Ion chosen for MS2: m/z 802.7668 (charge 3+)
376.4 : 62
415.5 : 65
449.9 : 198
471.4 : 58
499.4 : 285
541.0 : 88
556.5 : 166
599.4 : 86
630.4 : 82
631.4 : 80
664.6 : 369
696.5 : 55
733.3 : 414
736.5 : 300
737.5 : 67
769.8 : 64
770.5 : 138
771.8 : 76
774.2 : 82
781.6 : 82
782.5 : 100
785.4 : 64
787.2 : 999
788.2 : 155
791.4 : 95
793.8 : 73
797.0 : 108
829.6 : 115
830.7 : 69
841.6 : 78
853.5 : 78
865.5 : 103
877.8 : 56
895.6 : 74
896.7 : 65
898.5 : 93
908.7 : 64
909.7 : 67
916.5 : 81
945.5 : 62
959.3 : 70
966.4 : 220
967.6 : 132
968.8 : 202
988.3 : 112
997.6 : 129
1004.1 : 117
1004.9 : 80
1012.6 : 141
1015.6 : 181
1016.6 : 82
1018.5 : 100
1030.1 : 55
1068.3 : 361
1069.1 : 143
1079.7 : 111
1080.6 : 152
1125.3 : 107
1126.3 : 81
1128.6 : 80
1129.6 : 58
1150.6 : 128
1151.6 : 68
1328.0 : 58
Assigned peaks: y4 = 471.4; y5 +Q = 599.4; y6 +H = 736.5; y7 +E = 865.5; y8 +T = 966.4; y9 +L = 1079.7; y10 +A = 1150.6; y12++ +LQ = 696.5; b4 = 630.4; b6 +QA = 829.6; b7 +S = 916.5; b8 +V = 1015.6; b9 +L = 1128.6; b11++ +QA = 664.6; b13++ +LT = 771.8; b16++ +EHQ = 968.8; b17++ +A = 1004.1; b18++ +Q = 1068.3; b7-H2O = 898.5; b8-H2O = 997.6; b15-H2O++ = 895.6; parent-H2O+++ = 797.0; y6 isotope = 737.5; b6 isotope = 830.7; y8 isotope = 967.6; b8 isotope = 1016.6; b9 isotope = 1129.6; y10 isotope = 1151.6
Interpretation: [+229.1629]-LESAQASVLQALTEHQAQPR - 0.99
PTMs: a TMT 6/10/11-plex tag on the N-terminus
Chemical formula: C100[13C]4H173N30[15N]O34
Theoretical neutral mass: 2405.2866 Da
Error: -3.3 ppm
Matched intensity: 43%
Source protein: Fibrinogen C domain-containing protein 1 (FIBCD1, Q8N539)
Residues: 108-127
Taxon: Homo sapiens
Precursor neutral mass: 2405.279 Da

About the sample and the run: Origin (species): Homo sapiens. The peptides result from digestion with trypsin. Recorded with CID fragmentation (instrument: Orbitrap Fusion Lumos). The fragment scans are low resolution (about ±0.5 m/z).